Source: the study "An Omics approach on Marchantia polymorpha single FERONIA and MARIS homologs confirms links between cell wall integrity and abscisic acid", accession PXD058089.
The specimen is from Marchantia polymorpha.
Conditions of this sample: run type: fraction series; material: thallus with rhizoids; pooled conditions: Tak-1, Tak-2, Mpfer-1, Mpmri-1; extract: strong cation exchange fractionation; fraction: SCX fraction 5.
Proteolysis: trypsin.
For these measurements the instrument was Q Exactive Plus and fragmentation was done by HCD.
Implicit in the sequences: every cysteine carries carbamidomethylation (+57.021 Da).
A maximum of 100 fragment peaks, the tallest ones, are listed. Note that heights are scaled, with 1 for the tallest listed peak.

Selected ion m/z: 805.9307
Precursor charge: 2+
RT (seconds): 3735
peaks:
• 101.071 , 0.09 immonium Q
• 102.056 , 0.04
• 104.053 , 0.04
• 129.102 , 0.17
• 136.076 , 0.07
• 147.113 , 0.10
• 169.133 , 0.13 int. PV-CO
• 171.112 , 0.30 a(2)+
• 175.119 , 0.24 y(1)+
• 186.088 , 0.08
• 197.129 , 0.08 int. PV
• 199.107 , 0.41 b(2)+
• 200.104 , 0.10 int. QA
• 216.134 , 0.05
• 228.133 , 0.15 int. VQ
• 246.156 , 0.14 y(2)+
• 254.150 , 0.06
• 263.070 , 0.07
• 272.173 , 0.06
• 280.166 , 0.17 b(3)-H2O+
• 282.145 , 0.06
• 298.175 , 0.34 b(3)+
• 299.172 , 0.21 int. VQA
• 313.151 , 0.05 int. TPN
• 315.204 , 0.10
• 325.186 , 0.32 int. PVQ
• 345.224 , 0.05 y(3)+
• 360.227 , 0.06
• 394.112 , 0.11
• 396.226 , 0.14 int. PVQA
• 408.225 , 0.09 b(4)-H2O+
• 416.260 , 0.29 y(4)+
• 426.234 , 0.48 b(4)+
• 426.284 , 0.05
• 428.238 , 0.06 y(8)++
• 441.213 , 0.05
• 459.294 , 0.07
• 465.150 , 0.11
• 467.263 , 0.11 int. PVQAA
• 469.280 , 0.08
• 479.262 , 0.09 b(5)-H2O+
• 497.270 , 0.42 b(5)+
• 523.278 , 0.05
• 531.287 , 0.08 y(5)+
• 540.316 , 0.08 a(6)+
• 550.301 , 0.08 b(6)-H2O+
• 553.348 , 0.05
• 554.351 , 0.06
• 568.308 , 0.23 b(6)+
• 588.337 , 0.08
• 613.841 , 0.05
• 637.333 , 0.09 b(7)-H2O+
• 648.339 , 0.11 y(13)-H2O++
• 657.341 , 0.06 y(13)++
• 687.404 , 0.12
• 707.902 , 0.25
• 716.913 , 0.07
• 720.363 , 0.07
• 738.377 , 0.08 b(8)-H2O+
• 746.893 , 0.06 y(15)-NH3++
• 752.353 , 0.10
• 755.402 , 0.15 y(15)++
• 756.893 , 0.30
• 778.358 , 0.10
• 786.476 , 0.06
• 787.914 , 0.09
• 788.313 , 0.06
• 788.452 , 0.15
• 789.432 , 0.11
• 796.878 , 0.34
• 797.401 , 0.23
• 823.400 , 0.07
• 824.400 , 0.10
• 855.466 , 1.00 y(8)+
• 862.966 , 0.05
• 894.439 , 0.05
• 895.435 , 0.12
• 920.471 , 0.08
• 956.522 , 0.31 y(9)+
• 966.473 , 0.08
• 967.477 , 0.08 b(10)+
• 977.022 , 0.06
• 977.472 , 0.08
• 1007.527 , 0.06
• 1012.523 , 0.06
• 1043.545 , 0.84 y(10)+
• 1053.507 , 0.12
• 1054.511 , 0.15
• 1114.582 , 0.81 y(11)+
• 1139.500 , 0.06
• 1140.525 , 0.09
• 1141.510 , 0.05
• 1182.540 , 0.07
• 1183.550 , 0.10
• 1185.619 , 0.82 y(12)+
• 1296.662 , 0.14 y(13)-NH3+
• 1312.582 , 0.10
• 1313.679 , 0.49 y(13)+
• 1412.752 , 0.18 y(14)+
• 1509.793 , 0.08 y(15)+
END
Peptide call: TPVQAASTPNLDAVAR (99%)
Modifications: none | Calculated mass: 1609.8424 Da | Mass error: +2.8 ppm | Matched intensity: 66% | Bonds covered: 14 of 15 | Protein: Metalloenzyme domain-containing protein (AXG93_1629s1050, A0A176WDI9) | Position in protein: 35-50 | Organism: Marchantia polymorpha | Order not fixed by the main ion series: P9-N10